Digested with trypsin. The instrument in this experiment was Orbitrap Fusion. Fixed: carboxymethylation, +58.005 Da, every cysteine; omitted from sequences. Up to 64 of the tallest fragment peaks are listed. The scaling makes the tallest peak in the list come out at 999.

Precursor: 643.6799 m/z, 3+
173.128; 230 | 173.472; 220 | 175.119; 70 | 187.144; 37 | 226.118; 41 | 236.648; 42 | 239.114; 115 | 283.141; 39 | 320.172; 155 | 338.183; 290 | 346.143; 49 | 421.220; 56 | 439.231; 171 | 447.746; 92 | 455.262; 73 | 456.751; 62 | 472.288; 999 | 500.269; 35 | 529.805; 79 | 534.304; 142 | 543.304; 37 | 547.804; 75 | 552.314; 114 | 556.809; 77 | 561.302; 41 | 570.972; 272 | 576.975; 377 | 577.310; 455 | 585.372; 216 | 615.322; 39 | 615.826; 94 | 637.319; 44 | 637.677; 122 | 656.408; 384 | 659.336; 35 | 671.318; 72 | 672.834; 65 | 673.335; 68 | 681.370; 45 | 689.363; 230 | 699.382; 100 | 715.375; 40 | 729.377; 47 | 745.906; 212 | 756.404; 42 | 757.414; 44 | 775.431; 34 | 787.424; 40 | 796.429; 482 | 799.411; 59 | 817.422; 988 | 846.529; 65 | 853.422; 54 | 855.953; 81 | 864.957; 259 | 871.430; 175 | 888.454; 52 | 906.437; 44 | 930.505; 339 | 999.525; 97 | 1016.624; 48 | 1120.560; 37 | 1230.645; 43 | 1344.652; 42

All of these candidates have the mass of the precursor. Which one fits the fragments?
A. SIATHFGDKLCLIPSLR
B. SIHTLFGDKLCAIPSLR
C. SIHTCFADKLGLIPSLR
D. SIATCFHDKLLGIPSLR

Answer: B

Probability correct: 99%
Assigned peaks:
  175.119 y1
  472.288 y4
  236.648 y4++
  585.372 y5
  656.408 y6
  817.422 y7
  930.505 y8
  529.805 y9++
  1230.645 y11
  615.826 y11++
  689.363 y12++
  745.906 y13++
  796.429 y14++
  864.957 y15++
  576.975 y15+++
  338.183 b3
  439.231 b4
  552.314 b5
  699.382 b6
  756.404 b7
  871.430 b8
  999.525 b9
  500.269 b9++
  556.809 b10++
  637.319 b11++
  1344.652 b12
  672.834 b12++
  729.377 b13++
  455.262 y4-NH3
  799.411 y7-H2O
  456.751 y8-H2O++
  787.424 y14-H2O++
  855.953 y15-H2O++
  320.172 b3-H2O
  421.220 b4-H2O
  534.304 b5-H2O
  681.370 b6-H2O
  853.422 b8-H2O
  547.804 b10-H2O++
  173.128 a2
  637.677 parent-H2O+++
  239.114 internal HT
  346.143 internal LCA
  577.310 y15+++ isotope
  673.335 b12++ isotope